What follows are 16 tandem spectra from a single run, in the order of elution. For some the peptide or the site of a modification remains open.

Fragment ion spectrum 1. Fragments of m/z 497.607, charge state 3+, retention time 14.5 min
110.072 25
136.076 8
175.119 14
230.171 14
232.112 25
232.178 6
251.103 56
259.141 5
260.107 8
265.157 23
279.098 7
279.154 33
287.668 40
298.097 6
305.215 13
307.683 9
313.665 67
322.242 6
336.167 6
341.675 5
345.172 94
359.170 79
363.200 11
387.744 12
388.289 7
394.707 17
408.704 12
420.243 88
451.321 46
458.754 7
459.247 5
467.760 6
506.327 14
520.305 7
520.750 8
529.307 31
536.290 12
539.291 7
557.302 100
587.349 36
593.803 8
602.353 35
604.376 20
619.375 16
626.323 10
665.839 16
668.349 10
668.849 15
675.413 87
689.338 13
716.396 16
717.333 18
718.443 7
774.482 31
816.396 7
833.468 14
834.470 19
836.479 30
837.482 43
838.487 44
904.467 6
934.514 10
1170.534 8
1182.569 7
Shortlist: {"[TMTpro]-DHC[Carbamidomethyl]VAH[Oxidation]K[TMTpro]": "90%"}
Chemical formula: C51[13C]14H105N15[15N]4O18S | From protein: Cytochrome b-c1 complex subunit 6, mitochondrial (Uqcrh, P99028) | Residues: 77-83 | Order taken from the database: none
Annotation:
451.32	y1
604.38	y2
675.41	y3
774.48	y4
387.74	y4^2+
934.51	y5
467.76	y5^2+
536.29	y6^2+
420.24	b1
557.30	b2
279.15	b2^2+
717.33	b3
359.17	b3^2+
816.40	b4
408.70	b4^2+
520.75	b6^2+
587.35	y2-NH3
459.25	y5-NH3^2+
539.29	b2-H2O
529.31	a2
689.34	a3
232.11	C[Carbamidomethyl]V-CO internal
260.11	C[Carbamidomethyl]V internal
298.10	HC[Carbamidomethyl] internal
110.07	imm(H)
305.22	tag ion

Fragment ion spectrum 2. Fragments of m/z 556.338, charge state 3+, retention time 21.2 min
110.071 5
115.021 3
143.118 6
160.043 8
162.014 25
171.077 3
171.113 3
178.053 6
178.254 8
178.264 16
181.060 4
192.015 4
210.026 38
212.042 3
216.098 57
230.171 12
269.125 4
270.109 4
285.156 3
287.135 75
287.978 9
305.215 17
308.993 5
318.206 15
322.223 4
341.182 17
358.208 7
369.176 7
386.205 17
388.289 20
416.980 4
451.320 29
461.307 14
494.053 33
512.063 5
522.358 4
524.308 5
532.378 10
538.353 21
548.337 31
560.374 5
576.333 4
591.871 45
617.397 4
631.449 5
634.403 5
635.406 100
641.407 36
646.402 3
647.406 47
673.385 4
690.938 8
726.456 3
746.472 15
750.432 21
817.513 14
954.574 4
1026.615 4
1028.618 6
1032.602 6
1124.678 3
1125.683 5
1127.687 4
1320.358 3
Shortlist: {"TNAVVK[TMTpro]DPSK[TMTpro]": "99%"}
Chemical formula: C61[13C]14H129N15[15N]4O22 | From protein: Laminin subunit alpha-2 (Lama2, Q60675) | Residues: 2075-2084 | Order taken from the database: T1-N2
Annotation:
451.32	y1
538.35	y2
635.41	y3
318.21	y3^2+
750.43	y4
591.87	y5^2+
641.41	y6^2+
690.94	y7^2+
726.46	y8^2+
216.10	b2
287.14	b3
386.21	b4
1032.60	b7
617.40	y3-H2O
269.13	b3-H2O
270.11	b3-NH3
369.18	b4-NH3
358.21	a4
143.12	AV-CO internal
171.11	AV internal
285.16	NAV internal
532.38	VK[TMTpro] internal
548.34	K[TMTpro]D internal
631.45	VVK[TMTpro] internal
647.41	VK[TMTpro]D internal
746.47	VVK[TMTpro]D internal
305.22	tag ion

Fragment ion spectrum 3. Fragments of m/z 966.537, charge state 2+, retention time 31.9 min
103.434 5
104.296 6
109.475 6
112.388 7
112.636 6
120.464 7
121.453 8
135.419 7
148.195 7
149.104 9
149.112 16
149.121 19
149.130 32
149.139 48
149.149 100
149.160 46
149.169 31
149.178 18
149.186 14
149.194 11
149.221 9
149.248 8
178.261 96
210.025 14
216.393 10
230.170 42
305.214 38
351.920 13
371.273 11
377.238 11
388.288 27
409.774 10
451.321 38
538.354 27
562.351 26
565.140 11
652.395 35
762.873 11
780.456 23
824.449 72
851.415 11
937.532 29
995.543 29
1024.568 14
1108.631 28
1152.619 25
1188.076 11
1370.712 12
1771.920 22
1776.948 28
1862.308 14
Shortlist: {"K[TMTpro]EFDISQQNSK[TMTpro]": "75%", "[TMTpro]-KEFDISQQNSK[TMTpro]": "20%"}
From protein: Myosin-6 (Myh6, Q02566) | Residues: 1085-1095
Annotation, assuming the first:
451.32	y1
538.35	y2
652.40	y3
780.46	y4
995.54	y6
1108.63	y7
1370.71	y9
562.35	b2
824.45	b4
937.53	b5
1024.57	b6
1152.62	b7
305.21	tag ion

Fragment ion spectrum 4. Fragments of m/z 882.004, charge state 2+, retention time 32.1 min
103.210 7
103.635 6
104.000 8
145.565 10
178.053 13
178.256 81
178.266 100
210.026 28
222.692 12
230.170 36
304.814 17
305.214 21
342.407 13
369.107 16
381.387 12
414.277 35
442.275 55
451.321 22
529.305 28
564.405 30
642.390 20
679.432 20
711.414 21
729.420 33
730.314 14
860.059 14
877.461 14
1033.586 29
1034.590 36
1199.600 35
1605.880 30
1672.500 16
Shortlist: {"[TMTpro]-HSLSPEQDIK[TMTpro] as its M+1 isotope": "99%"}
Chemical formula: C65[13C]14H130N16[15N]4O24 | Order taken from the database: P5-Q7
Annotation:
451.32	y1
564.41	y2
679.43	y3
1033.59	y6
442.28	b1
529.31	b2
642.39	b3
729.42	b4
711.41	b4-H2O
414.28	a1
305.21	tag ion
1034.59	y6 iso1

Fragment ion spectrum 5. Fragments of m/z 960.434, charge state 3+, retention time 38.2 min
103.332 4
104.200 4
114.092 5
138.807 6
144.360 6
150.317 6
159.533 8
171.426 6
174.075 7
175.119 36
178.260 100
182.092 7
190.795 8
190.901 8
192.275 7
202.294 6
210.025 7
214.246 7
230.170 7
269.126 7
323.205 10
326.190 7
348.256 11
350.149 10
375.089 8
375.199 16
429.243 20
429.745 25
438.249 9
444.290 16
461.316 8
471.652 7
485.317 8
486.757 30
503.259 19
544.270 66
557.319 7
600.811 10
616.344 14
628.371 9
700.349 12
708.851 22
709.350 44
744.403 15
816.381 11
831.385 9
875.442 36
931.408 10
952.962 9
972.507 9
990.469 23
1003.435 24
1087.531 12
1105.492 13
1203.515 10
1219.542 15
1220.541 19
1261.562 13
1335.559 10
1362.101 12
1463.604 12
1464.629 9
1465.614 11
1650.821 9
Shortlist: {"[TMTpro]-RPSPDDDLTDEDNDDMQLQAQ[Deamidated]R": "95%"}
Chemical formula: C109[13C]7H184N32[15N]2O49S | From protein: E3 ubiquitin-protein ligase NEDD4 (Nedd4, P46935) | Residues: 279-300 | Order taken from the database: P2-S3, P4-D5, T9-D10, E11-D12, A20-Q21
Annotation:
175.12	y1
375.20	y3
503.26	y4
616.34	y5
744.40	y6
875.44	y7
990.47	y8
1105.49	y9
1219.54	y10
1463.60	y12
461.32	b1
323.21	b3^2+
429.24	b5^2+
972.51	b6
486.76	b6^2+
1087.53	b7
544.27	b7^2+
600.81	b8^2+
708.85	b10^2+
628.37	b3-NH3
1220.54	y10 iso1

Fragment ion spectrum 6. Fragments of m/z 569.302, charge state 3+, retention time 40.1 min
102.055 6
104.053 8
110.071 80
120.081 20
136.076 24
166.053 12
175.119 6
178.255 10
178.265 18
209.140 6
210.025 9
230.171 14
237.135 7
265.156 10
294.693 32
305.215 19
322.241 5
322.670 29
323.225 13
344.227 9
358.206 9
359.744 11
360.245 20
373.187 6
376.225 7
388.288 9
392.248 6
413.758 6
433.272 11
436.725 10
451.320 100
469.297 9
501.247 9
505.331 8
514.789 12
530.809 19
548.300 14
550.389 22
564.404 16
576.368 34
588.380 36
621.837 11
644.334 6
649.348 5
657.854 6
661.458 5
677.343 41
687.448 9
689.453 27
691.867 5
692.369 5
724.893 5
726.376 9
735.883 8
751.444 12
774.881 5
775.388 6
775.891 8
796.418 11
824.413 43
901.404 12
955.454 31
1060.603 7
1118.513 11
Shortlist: {"[TMTpro]-QN[Deamidated]EFMYHK[TMTpro]": "99%"}
Chemical formula: C65[13C]14H118N14[15N]4O21S | From protein: Histone-lysine N-methyltransferase Smyd1 (Smyd1, P97443) | Residues: 453-460 | Order taken from the database: none
Annotation:
451.32	y1
588.38	y2
294.69	y2^2+
751.44	y3
376.23	y3^2+
433.27	b1
548.30	b2
677.34	b3
824.41	b4
955.45	b5
1118.51	b6
649.35	a3
796.42	a4
102.06	imm(E)
104.05	imm(M)
110.07	imm(H)
120.08	imm(F)
136.08	imm(Y)
305.22	tag ion

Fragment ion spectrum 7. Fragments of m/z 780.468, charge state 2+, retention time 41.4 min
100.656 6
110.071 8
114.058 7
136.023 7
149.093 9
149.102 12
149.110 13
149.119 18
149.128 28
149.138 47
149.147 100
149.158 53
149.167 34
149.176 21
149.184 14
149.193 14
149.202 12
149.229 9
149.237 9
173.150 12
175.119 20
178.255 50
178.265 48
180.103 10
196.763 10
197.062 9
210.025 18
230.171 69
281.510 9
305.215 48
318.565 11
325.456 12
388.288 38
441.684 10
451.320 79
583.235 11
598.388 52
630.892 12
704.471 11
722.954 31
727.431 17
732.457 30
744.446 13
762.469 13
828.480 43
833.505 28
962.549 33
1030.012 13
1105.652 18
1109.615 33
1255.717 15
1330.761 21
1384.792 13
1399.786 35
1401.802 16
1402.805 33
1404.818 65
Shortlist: {"DALK[TMTpro]TEFK[TMTpro]": "99%"}
Chemical formula: C59[13C]14H120N12[15N]4O20 | From protein: ATP synthase F(1) complex subunit epsilon, mitochondrial (Atp5f1e, P56382) | Residues: 25-32 | Order taken from the database: A2-L3
Annotation:
451.32	y1
598.39	y2
727.43	y3
828.48	y4
630.89	y5^2+
722.95	y7^2+
732.46	b4
833.51	b5
962.55	b6
1109.62	b7
305.22	tag ion

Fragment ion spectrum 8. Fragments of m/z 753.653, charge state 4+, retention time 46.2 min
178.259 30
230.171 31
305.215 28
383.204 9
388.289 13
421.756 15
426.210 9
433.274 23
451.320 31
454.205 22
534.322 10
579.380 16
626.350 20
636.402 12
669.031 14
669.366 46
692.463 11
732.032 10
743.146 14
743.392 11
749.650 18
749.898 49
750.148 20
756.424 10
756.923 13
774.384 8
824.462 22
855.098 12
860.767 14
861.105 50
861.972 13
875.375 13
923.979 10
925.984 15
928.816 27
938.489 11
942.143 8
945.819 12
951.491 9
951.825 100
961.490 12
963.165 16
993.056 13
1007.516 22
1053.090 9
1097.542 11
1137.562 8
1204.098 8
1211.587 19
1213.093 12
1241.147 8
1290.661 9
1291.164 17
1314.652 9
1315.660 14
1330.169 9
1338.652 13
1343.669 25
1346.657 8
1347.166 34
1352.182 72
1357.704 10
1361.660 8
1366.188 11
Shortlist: {"[TMTpro]-QTMQVDEHARPQTTLEQLQK[TMTpro] + a sodium ion in place of a proton (+21.982 Da) (site open)": "40%"}
Annotation:
451.32	y1
579.38	y2
692.46	y3
756.42	y10^2+
669.03	y14^3+
433.27	b1
534.32	b2
1007.52	b6
305.22	tag ion
756.92	y10^2+ iso1

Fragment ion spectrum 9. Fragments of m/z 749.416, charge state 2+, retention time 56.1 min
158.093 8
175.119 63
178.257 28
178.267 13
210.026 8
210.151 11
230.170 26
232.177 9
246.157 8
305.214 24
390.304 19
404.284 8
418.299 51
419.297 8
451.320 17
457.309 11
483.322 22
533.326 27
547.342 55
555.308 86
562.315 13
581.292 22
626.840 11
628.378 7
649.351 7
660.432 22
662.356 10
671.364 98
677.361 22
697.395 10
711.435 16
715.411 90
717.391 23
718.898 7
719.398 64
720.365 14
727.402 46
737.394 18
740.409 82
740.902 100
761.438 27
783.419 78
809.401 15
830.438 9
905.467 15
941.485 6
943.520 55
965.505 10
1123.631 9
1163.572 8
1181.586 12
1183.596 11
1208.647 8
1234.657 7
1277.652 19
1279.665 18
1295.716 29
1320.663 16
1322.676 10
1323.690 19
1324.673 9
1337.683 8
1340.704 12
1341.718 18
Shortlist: {"[TMTpro]-LDIDSAPITAR with a sodium ion in place of a proton (+21.982 Da) (unlocalised)": "90%"}
From protein: Pyruvate kinase PKM (Pkm, P52480) | Residues: 33-43
Annotation:
175.12	y1
246.16	y2
628.38	y6
715.41	y7
830.44	y8
943.52	y9
418.30	b1
555.31	b2
783.42	b4
941.49	b6
158.09	y1-NH3
697.40	y7-H2O
1234.66	b9-H2O
390.30	a1
740.41	p-H2O^2+
740.90	p-NH3^2+
305.21	tag ion

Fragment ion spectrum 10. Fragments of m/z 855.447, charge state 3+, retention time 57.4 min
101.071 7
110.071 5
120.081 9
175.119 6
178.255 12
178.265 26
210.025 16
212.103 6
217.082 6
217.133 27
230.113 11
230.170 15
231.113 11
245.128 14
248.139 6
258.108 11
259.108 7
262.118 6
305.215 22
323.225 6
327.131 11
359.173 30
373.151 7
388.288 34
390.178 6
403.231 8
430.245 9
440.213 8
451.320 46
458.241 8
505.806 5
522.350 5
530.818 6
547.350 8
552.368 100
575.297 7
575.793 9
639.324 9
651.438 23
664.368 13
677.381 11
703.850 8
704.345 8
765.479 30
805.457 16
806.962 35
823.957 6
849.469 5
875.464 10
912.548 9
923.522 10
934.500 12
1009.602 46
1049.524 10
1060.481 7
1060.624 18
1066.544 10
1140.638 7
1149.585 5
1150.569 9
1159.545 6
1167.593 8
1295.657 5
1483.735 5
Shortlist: {"QFNK[TMTpro]EDTQEMPFNVTK[TMTpro]": "99%"}
Chemical formula: C101[13C]14H180N24[15N]4O35S | From protein: NK13 (Serpinb6b, O08804) | Residues: 178-193 | Order taken from the database: Q1-N3, K4-D6
Annotation:
451.32	y1
552.37	y2
651.44	y3
765.48	y4
912.55	y5
1009.60	y6
1140.64	y7
390.18	b3
1066.54	b6
1167.59	b7
1295.66	b8
259.11	b2-NH3
373.15	b3-NH3
805.46	b4-NH3
403.23	b4-NH3^2+
934.50	b5-NH3
1049.52	b6-NH3
1149.59	b7-H2O
1150.57	b7-NH3
575.30	b7-H2O^2+
575.79	b7-NH3^2+
639.32	b8-H2O^2+
703.85	b9-H2O^2+
704.35	b9-NH3^2+
101.07	a1
248.14	a2
212.10	TQ-H2O internal
217.08	DT internal
217.13	PF-CO internal
230.11	TQ internal
245.13	PF internal
258.11	QE internal
262.12	FN internal
359.17	PFN internal
458.24	PFNV internal
547.35	NK[TMTpro] internal
677.38	K[TMTpro]ED internal
120.08	imm(F)
305.22	tag ion

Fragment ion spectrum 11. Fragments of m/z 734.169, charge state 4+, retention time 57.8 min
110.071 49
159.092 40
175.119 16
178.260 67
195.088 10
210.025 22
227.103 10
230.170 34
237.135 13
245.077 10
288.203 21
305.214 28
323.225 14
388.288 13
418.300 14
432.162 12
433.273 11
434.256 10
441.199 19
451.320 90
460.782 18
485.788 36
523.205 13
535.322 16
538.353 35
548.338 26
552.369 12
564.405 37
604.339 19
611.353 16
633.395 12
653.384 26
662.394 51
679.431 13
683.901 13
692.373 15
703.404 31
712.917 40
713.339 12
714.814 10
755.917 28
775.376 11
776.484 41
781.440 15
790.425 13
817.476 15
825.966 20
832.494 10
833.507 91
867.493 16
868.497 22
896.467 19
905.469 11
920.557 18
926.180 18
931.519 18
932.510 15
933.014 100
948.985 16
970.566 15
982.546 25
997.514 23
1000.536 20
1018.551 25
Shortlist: {"[TMTpro]-GSK[TMTpro]VDIDTPQ[Deamidated]VDVHGPDLK[TMTpro]": "95%"}
Chemical formula: C111[13C]21H216N26[15N]6O41 | From protein: AHNAK nucleoprotein (Ahnak, E9Q616) | Residues: 729-747 | Order taken from the database: G1-D5, I6-D7, P9-Q10, V11-D12
Annotation:
451.32	y1
564.41	y2
679.43	y3
776.48	y4
833.51	y5
970.57	y6
485.79	y6^2+
535.32	y7^2+
548.34	b5^2+
662.39	b7^2+
712.92	b8^2+
825.97	b10^2+
933.01	b12^2+
982.55	b13^2+
653.38	b7-H2O^2+
195.09	HG internal
227.10	PQ[Deamidated] internal
237.14	VH internal
441.20	PQ[Deamidated]VD internal
110.07	imm(H)
305.21	tag ion

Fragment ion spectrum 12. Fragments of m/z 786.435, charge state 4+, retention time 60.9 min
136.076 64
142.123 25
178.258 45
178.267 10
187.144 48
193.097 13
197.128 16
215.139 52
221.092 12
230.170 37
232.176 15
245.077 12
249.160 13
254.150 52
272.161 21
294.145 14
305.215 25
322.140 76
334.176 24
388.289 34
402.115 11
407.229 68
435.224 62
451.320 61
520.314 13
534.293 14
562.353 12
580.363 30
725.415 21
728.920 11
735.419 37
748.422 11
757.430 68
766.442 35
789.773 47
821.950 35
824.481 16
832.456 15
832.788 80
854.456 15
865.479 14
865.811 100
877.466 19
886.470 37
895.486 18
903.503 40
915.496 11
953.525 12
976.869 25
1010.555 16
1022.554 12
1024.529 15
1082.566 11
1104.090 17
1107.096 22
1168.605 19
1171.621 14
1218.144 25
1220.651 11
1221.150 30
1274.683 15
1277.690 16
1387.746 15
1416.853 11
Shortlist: {"ITGYIVEYK[TMTpro]EEGK[TMTpro]EEWEK[TMTpro]": "99%"}
Chemical formula: C126[13C]21H227N25[15N]6O43 | From protein: Titin (Ttn, A2ASS6) | Residues: 18241-18258 | Order taken from the database: none
Annotation:
451.32	y1
580.36	y2
766.44	y3
895.49	y4
1024.53	y5
728.92	y6^2+
757.43	y7^2+
821.95	y8^2+
886.47	y9^2+
735.42	y10^3+
789.77	y11^3+
832.79	y12^3+
865.81	y13^3+
903.50	y14^3+
976.87	y16^3+
1010.56	y17^3+
215.14	b2
272.16	b3
435.22	b4
562.35	y2-H2O
197.13	b2-H2O
254.15	b3-H2O
187.14	a2
407.23	a4
193.10	GY-CO internal
221.09	GY internal
322.14	TGY internal
334.18	GYI internal
725.42	EYK[TMTpro] internal
748.42	K[TMTpro]EEG internal
824.48	VEYK[TMTpro] internal
854.46	EYK[TMTpro]E internal
136.08	imm(Y)
305.22	tag ion

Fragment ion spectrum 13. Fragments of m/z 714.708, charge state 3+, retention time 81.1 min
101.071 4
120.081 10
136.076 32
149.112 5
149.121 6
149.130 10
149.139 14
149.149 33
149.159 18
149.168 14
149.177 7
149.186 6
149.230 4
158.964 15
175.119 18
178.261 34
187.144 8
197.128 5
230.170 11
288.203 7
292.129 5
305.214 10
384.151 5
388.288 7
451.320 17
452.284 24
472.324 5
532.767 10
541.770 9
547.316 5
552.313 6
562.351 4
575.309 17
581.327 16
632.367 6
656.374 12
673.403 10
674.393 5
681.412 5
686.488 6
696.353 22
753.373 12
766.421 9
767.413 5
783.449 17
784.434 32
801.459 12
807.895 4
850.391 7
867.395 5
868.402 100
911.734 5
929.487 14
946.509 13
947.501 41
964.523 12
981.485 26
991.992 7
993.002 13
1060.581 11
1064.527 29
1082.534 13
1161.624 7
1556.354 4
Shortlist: no confident match

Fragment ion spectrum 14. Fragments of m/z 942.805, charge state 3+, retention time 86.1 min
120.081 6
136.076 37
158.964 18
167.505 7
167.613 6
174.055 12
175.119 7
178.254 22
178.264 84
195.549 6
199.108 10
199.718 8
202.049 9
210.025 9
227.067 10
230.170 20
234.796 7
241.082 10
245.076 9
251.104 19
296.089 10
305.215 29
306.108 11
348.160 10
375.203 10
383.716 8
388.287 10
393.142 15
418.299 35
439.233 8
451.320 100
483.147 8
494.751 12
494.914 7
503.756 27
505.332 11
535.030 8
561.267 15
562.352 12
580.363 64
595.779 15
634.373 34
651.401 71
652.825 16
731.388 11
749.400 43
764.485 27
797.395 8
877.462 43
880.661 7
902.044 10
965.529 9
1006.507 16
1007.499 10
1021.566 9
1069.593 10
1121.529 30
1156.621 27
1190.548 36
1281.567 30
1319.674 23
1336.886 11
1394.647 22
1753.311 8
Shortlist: {"[TMTpro]-LSEDQEDC[Carbamidomethyl]ILYSSW[Dioxidation]LAEK[TMTpro]": "90%"}
Chemical formula: C111[13C]14H194N24[15N]4O43S | From protein: Murinoglobulin-1 (Mug1, P28665) | Residues: 627-644 | Order taken from the database: S13-W14
Annotation:
451.32	y1
580.36	y2
651.40	y3
764.49	y4
1069.59	y6
1156.62	y7
1319.67	y8
418.30	b1
505.33	b2
634.37	b3
749.40	b4
877.46	b5
1006.51	b6
1121.53	b7
1281.57	b8
1394.65	b9
562.35	y2-H2O
965.53	y5-NH3
731.39	b4-H2O
227.07	ED-H2O internal
245.08	ED internal
251.10	YS internal
306.11	SW[Dioxidation] internal
393.14	SSW[Dioxidation] internal
136.08	imm(Y)
305.22	tag ion

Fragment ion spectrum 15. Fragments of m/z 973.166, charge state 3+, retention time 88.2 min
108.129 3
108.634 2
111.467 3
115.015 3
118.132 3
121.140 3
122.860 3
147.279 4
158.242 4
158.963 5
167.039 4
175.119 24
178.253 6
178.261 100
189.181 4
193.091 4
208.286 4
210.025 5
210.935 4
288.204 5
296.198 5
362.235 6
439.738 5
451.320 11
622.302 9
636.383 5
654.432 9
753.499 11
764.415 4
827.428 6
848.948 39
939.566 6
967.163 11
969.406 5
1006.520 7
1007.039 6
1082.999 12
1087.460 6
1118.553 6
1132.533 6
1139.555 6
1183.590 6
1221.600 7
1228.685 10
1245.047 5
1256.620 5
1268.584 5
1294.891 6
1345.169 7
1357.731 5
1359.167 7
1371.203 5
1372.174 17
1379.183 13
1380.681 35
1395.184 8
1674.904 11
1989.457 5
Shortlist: {"[TMTpro]-TFSHELSDFGLESTTGEVPVVAIR with a sodium ion in place of a proton (+21.982 Da) (unlocalised)": "90%"}
From protein: Protein disulfide-isomerase A3 (Pdia3, P27773) | Residues: 306-329
Annotation:
175.12	y1
288.20	y2
654.43	y6
753.50	y7
939.57	y9
1228.69	y12
1357.73	y13
764.42	y15^2+
1674.90	y16
1006.52	y19^2+
1139.56	y21^2+
1256.62	y23^2+
622.30	b8^2+
1083.00	b17^2+
1132.53	b18^2+
1372.17	b23^2+
1221.60	b20-H2O^2+
967.16	p-H2O^3+
296.20	VPV internal

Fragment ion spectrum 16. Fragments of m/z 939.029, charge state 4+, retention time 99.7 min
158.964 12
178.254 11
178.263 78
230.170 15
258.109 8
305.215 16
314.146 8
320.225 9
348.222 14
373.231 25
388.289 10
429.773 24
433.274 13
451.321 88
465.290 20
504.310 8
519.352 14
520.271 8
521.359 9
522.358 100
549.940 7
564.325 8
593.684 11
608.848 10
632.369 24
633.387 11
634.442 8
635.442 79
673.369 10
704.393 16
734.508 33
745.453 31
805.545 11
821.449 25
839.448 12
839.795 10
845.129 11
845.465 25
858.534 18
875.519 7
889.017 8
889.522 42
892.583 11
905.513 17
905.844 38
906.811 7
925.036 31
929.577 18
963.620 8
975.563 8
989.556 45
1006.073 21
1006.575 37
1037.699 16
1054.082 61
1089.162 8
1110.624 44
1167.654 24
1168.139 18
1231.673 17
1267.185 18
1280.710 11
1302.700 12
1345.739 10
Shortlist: {"[TMTpro]-QAQILASEAEK[TMTpro]AEQ[Deamidated]INQAAGEASAVLAK[TMTpro]": "90%", "[TMTpro]-QAQILASEAEK[TMTpro]AEQIN[Deamidated]QAAGEASAVLAK[TMTpro]": "5%"}
Chemical formula: C144[13C]21H277N37[15N]6O54 | From protein: Stomatin-like protein 2, mitochondrial (Stoml2, Q99JB2) | Residues: 223-250 | Order taken from the database: S7-E10, G20-E21
Annotation, assuming the first:
451.32	y1
522.36	y2
635.44	y3
734.51	y4
805.55	y5
892.58	y6
963.62	y7
433.27	b1
504.31	b2
632.37	b3
745.45	b4
858.53	b5
929.58	b6
1345.74	b10
889.52	b11^2+
925.04	b12^2+
989.56	b13^2+
1054.08	b14^2+
1110.62	b15^2+
1167.65	b16^2+
1231.67	b17^2+
1267.19	b18^2+
1302.70	b19^2+
258.11	AGE internal
314.15	NQA internal
633.39	AEK[TMTpro] internal
305.22	tag ion

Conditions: Organism of origin: Mus musculus. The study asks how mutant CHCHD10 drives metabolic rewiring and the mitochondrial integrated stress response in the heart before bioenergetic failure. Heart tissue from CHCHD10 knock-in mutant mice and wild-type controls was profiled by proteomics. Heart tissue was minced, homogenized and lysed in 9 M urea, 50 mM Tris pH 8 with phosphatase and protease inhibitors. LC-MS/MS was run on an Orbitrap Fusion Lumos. Sample conditions: material: heart. Enzyme used for proteolysis: trypsin. Instrument = Orbitrap Fusion Lumos; fragmentation = HCD.